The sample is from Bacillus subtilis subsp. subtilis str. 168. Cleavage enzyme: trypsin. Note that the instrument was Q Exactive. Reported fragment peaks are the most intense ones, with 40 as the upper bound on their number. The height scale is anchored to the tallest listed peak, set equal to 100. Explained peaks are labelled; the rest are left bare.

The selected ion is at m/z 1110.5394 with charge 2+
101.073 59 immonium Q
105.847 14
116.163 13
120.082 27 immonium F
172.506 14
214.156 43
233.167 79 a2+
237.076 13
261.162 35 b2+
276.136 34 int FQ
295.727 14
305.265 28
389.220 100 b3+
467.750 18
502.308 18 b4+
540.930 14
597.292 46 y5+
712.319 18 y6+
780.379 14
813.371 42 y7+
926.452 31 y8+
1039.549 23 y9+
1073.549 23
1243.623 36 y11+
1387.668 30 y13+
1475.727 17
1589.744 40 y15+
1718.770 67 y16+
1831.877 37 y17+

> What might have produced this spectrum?
LFQLEDSGSGFLLTDSSFEK - confident

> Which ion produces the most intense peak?
That's b3+ at m/z 389.220, in other words the first 3 residues (LFQ), charge 1+.

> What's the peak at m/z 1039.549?
mz=1039.549; ion=y9+; description=the last 9 residues (LLTDSSFEK), charge 1+

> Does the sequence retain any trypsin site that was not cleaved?
Missed sites: 0.

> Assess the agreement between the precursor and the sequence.
theoretical_mz=1110.5390; error=+0.4 ppm.